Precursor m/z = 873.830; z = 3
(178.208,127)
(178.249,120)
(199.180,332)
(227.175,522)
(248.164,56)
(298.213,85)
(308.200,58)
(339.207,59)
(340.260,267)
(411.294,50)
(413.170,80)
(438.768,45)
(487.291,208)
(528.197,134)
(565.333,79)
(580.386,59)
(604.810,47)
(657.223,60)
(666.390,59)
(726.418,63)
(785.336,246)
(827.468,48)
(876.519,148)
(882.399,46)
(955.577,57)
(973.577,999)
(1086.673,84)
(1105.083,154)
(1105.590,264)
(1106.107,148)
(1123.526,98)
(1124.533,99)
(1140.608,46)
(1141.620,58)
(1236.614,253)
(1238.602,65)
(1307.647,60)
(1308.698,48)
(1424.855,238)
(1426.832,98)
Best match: LLLAPGEEDEKPAGLIPPLTFGLTK (confidence 90%)
Modified residues: none; Matched intensity: 69%; Protein: Uncharacterized protein (I4F81_009612, A0ACC3CB70); Residues: 158-182; Order not shown by the fragments: P5-K11, P12-L15, P18-L19, F21-L23, T24-K25
What each peak is: 199.180 -> a_2, 227.175 -> b_2, 248.164 -> y_2, 298.213 -> int. LLA, 308.200 -> int. IPP, 340.260 -> b_3, 411.294 -> b_4, 413.170 -> int. PGEE, 438.768 -> y_8 2+, 487.291 -> y_9 2+, 528.197 -> int. PGEED, 565.333 -> y_5, 666.390 -> y_6, 876.519 -> y_8, 955.577 -> y_9-H2O, 973.577 -> y_9, 1086.673 -> y_10, 1105.083 -> y_21 2+, 1105.590 -> y_21 2+ isotope, 1140.608 -> y_22 2+, 1424.855 -> y_14

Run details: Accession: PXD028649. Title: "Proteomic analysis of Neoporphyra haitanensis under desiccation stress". Origin (species): Pyropia haitanensis. Experimental condition: material: thalli; treatment: hydrated (control). The sample was digested using trypsin. Acquired on Orbitrap Fusion Lumos with HCD.